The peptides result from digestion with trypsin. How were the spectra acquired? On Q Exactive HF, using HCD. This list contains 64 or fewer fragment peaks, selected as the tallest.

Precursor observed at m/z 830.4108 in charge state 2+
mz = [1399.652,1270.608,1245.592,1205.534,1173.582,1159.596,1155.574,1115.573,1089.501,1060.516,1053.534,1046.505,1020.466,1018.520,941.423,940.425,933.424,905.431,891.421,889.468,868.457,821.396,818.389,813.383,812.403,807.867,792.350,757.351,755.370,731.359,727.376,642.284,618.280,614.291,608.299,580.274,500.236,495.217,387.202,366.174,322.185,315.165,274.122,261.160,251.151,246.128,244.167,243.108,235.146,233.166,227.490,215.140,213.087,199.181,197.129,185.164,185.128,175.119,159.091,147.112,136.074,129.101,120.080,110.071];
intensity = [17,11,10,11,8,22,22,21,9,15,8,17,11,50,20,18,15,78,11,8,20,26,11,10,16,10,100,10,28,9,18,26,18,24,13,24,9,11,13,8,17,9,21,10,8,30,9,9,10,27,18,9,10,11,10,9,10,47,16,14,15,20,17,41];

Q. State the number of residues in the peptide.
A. Residue count: 13.

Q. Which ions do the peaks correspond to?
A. 792.350: y6 | 905.431: y7 | 1018.520: y8 | 175.119: y1 | 110.071: Imm-H | 755.370: b6 | 233.166: a2 | 821.396: precursor-H2O++ | 642.284: b5 | 614.291: a5 | 580.274: y4 | 1155.574: y9 | 868.457: b7 | 727.376: a6 | 322.185: y2 | 120.080: Imm-F | 1399.652: y11 | 1270.608: y10 | 495.217: int(IEDH) | 261.160: b2 | 213.087: int(PD) | 251.151: int(HL)

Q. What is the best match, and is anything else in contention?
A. FIEDHLLPDEEFR (confidence 90%)

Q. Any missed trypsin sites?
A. None were missed.

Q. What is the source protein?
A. 2'-5' oligoadenylate synthase (OAS1Y, F1MV66), residues 14 to 26 (other genes whose proteins hold it: 1).

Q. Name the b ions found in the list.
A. b2, b5, b6 and b7.